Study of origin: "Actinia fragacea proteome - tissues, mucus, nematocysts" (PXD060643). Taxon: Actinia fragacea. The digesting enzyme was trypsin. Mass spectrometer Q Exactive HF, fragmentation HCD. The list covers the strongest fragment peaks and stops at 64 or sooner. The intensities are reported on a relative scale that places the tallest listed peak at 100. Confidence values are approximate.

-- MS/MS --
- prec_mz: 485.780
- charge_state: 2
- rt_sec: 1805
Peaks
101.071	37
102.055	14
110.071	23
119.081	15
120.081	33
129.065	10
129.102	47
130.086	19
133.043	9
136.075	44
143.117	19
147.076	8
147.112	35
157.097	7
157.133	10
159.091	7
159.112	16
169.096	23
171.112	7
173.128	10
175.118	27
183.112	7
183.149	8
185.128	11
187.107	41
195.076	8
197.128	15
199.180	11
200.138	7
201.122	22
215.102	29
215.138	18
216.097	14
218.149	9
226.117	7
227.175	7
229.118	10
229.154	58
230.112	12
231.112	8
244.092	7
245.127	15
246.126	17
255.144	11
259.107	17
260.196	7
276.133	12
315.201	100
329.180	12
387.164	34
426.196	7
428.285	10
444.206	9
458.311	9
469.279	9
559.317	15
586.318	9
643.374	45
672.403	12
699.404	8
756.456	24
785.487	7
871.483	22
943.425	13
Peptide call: VSAADLPAVK (prob. 95%)
Elemental formula: C43H75N11O14; Theoretical neutral mass: 969.5495 Da; Share of listed intensity explained: 26%; Cleavages seen: 5 of 9; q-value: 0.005; Source protein: Uncharacterized protein LOC116289200 (LOC116289200, A0A6P8HH91); Cleavage: one end was not made by the enzyme
What each peak is:
- y1-H2O, 129.102
- y1-NH3, 130.086
- y1, 147.112
- a2, 159.112
- b2-H2O, 169.096
- b2, 187.107
- y2-NH3, 229.154
- internal SAA, 230.112
- b4, 329.180
- b5-H2O, 426.196
- b5, 444.206
- y9, 871.483